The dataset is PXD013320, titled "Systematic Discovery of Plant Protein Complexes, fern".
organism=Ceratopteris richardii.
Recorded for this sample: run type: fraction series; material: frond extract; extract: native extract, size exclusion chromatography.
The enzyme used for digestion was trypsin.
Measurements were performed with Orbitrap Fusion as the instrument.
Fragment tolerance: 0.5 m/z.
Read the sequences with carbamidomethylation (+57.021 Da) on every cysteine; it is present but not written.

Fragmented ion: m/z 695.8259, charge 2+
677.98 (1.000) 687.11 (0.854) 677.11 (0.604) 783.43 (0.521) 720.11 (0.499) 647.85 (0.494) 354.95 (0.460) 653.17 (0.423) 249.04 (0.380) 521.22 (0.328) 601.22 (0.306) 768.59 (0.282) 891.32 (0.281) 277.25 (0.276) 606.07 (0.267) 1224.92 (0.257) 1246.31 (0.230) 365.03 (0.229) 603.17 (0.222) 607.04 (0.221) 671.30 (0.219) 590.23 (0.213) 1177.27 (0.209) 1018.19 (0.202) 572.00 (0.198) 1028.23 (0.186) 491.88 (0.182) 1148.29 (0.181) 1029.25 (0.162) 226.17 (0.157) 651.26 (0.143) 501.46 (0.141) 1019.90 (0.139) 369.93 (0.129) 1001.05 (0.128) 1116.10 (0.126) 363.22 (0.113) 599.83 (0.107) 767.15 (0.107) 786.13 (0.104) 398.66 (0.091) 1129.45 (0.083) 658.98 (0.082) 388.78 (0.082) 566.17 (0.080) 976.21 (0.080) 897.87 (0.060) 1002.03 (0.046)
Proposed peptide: ATAEQAVNDQSEK (near certain)
Chemical formula: C55H91N17O25
Explained intensity: 30%
Cleavages seen: 5 of 12
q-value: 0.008
Assignments: 354.95 = b(4)-H2O, 363.22 = y(3), 572.00 = b(6), 606.07 = y(5), 653.17 = b(7)-H2O, 671.30 = b(7), 687.11 = parent-H2O++, 720.11 = y(6), 767.15 = b(8)-H2O, 1018.19 = y(9), 1028.23 = b(10)